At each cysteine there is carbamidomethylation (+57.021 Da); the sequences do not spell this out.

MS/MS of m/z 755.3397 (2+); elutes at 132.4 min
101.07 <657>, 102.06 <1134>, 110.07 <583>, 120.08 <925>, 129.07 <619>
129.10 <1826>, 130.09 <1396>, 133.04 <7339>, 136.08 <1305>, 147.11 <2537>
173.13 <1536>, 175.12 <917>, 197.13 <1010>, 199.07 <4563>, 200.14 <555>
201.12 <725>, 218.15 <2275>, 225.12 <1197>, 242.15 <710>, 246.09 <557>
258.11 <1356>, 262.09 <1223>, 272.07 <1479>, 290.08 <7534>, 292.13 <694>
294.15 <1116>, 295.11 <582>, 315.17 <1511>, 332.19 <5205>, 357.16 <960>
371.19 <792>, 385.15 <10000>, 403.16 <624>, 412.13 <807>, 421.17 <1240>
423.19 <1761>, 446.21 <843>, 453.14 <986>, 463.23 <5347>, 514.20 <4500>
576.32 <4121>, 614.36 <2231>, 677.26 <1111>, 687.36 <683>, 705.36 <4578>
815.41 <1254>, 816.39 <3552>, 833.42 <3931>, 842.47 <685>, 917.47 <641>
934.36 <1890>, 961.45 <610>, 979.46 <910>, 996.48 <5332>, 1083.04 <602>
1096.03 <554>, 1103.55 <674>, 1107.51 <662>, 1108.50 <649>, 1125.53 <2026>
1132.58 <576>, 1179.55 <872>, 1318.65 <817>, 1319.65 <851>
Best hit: (pyro)-QLCEYQELMNAK
Est. probability: 0.99
Could also be: none found
Precursor error: +0.6 ppm
Backbone bonds with an ion: 10 of 11
Taxon: Homo sapiens
Fragment matches:
101.07 <657> "imm Q", 102.06 <1134> "imm E", 110.07 <583> "none", 120.08 <925> "none", 129.07 <619> "none"
129.10 <1826> "y1-H2O", 130.09 <1396> "y1-NH3", 133.04 <7339> "imm C(cam)", 136.08 <1305> "imm Y", 147.11 <2537> "y1"
173.13 <1536> "none", 175.12 <917> "none", 197.13 <1010> "a2", 199.07 <4563> "none", 200.14 <555> "y2-H2O"
201.12 <725> "y2-NH3", 218.15 <2275> "y2", 225.12 <1197> "b2", 242.15 <710> "none", 246.09 <557> "internal-MN"
258.11 <1356> "internal-QE", 262.09 <1223> "internal-CE-CO", 272.07 <1479> "internal-CE-H2O", 290.08 <7534> "internal-CE", 292.13 <694> "internal-YQ"
294.15 <1116> "none", 295.11 <582> "none", 315.17 <1511> "y3-NH3", 332.19 <5205> "y3", 357.16 <960> "a3"
371.19 <792> "internal-QEL", 385.15 <10000> "b3", 403.16 <624> "internal-LCE", 412.13 <807> "none", 421.17 <1240> "internal-EYQ"
423.19 <1761> "none", 446.21 <843> "y4-NH3", 453.14 <986> "internal-CEY", 463.23 <5347> "y4", 514.20 <4500> "b4"
576.32 <4121> "y5", 614.36 <2231> "none", 677.26 <1111> "b5", 687.36 <683> "y6-H2O", 705.36 <4578> "y6"
815.41 <1254> "y7-H2O", 816.39 <3552> "y7-NH3", 833.42 <3931> "y7", 842.47 <685> "none", 917.47 <641> "none"
934.36 <1890> "b7", 961.45 <610> "none", 979.46 <910> "y8-NH3", 996.48 <5332> "y8", 1083.04 <602> "none"
1096.03 <554> "none", 1103.55 <674> "none", 1107.51 <662> "y9-H2O", 1108.50 <649> "y9-NH3", 1125.53 <2026> "y9"
1132.58 <576> "none", 1179.55 <872> "none", 1318.65 <817> "none", 1319.65 <851> "none"

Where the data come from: Source organism: Homo sapiens. Experimental condition: material: stimulated saliva; extract: LysC and trypsin digest; method: nano-LC C18 reversed phase, Q Exactive HF, top12 DDA HCD. For digestion, trypsin was used. Peptides were fragmented with HCD.